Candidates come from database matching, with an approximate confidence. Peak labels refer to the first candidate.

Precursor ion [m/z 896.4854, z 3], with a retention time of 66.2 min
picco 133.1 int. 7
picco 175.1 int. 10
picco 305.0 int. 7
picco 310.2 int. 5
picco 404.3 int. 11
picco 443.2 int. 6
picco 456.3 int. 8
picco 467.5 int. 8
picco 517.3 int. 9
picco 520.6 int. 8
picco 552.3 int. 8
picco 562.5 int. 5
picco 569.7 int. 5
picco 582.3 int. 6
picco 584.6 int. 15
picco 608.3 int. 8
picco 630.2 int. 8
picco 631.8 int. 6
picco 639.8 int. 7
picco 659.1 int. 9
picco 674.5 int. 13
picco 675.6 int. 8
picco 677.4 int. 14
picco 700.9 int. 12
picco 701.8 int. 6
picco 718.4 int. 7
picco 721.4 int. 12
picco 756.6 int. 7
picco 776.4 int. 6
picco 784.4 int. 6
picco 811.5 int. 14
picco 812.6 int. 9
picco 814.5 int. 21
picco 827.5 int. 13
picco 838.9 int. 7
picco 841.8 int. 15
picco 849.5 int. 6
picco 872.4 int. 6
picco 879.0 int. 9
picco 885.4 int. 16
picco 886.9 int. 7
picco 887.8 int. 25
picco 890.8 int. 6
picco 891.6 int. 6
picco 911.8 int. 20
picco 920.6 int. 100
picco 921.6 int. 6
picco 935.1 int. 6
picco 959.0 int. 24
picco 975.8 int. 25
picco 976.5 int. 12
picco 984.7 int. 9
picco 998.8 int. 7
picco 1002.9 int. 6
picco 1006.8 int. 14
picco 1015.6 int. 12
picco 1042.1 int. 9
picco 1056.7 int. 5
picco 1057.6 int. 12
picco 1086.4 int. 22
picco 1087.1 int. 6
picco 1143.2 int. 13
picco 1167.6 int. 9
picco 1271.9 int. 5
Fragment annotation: 133.1 is y1 +N, 305.0 is y3 +GD, 404.3 is y4 +V, 517.3 is y5 +I, 659.1 is y7 +AA, 456.3 is b10++, 1167.6 is b12 +QQ, 584.6 is b12++, 959.0 is b19++, 677.4 is b20+++ +L, 700.9 is b21+++ +A, 1086.4 is b22++ +A, 885.4 is b18-H2O++ or b18-NH3++, 890.8 is parent-H2O+++
Putative IDs:
  AASGTKPNALQQPLKPSPELAAIVGDN, probability 75%

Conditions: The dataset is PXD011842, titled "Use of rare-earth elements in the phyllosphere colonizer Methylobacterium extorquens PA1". The sample was obtained from Methylorubrum extorquens PA1. Sample conditions: strain: PA1; material: bacterial cells; setting: in planta (Arabidopsis thaliana phyllosphere). Proteins were cut into peptides with trypsin. Precursors were fragmented using HCD; instrument: Orbitrap Fusion. Expect fragment mass errors of up to 0.5 m/z.